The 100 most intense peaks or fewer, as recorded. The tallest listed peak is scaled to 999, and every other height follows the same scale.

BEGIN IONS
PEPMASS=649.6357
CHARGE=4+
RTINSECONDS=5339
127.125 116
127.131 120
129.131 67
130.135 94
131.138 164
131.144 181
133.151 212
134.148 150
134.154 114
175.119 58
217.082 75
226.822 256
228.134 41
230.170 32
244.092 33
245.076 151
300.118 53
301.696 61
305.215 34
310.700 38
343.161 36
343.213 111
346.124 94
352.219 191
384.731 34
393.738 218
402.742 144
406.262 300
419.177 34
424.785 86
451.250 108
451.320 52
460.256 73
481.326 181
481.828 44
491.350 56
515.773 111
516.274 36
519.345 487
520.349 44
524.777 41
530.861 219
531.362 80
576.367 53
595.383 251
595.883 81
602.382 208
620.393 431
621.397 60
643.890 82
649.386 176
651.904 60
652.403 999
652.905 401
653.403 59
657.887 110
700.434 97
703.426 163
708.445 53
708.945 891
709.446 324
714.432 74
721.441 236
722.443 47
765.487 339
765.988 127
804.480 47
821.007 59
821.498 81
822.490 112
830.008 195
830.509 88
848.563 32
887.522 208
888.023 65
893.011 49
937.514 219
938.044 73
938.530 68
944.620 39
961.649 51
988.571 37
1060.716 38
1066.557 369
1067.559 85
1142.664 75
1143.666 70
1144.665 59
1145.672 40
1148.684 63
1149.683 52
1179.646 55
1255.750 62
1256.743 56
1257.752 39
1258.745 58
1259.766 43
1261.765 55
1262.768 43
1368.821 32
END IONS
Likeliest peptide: [TMTpro]-TITTTDELLNEVIQLK[TMTpro]R
ID confidence: 99%
Elemental formula: C102[13C]14H201N25[15N]4O36
Theoretical neutral mass: 2594.5140 Da
Cleavages seen: 14 of 16
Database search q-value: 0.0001
Species: Bdellovibrio bacteriovorus
Residues the ladder does not order: Q14-K16
Peak identities: 127.125 [reporter] | 127.131 [reporter] | 129.131 [reporter] | 130.135 [reporter] | 131.138 [reporter] | 131.144 [reporter] | 133.151 [reporter] | 134.148 [reporter] | 134.154 [reporter] | 175.119 [y1] | 217.082 [internal-TD] | 228.134 [internal-LN] | 244.092 [internal-NE] | 245.076 [internal-DE] | 305.215 [whole tag] | 343.161 [internal-NEV] | 346.124 [internal-TDE] | 406.262 [b1] | 419.177 [internal-TTTD] | 424.785 [y4 2+] | 481.326 [y5 2+] | 481.828 [y5 2+ isotope] | 491.350 [a2] | 519.345 [b2] | 520.349 [b2 isotope] | 530.861 [y6 2+] | 531.362 [y6 2+ isotope] | 595.383 [y7 2+] | 595.883 [y7 2+ isotope] | 602.382 [b3-H2O] | 620.393 [b3] | 621.397 [b3 isotope] | 643.890 [y8-NH3 2+] | 652.403 [y8 2+] | 652.905 [y8 2+ isotope] | 653.403 [y8 2+ 2nd isotope] | 700.434 [y9-NH3 2+] | 703.426 [b4-H2O] | 708.945 [y9 2+] | 709.446 [y9 2+ isotope] | 721.441 [b4] | 722.443 [b4 isotope] | 765.487 [y10 2+] | 765.988 [y10 2+ isotope] | 804.480 [b5-H2O] | 821.007 [y11-H2O 2+] | 821.498 [y11-NH3 2+] | 822.490 [b5] | 830.008 [y11 2+] | 830.509 [y11 2+ isotope] | 848.563 [y4] | 887.522 [y12 2+] | 888.023 [y12 2+ isotope] | 937.514 [b6] | 938.044 [y13 2+] | 944.620 [y5-NH3] | 961.649 [y5] | 988.571 [y14 2+] | 1060.716 [y6] | 1066.557 [b7] | 1067.559 [b7 isotope] | 1179.646 [b8]

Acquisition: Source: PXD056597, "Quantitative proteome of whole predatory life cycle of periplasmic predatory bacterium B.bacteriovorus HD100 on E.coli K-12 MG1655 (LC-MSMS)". The specimen is from Bdellovibrio bacteriovorus HD100. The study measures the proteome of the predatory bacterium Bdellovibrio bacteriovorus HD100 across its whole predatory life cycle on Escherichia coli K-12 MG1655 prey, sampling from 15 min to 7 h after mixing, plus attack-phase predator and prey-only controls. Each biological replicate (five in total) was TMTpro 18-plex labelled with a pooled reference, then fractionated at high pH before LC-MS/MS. The proteins were cleaved with trypsin. The instrument in this experiment was Orbitrap Fusion Lumos.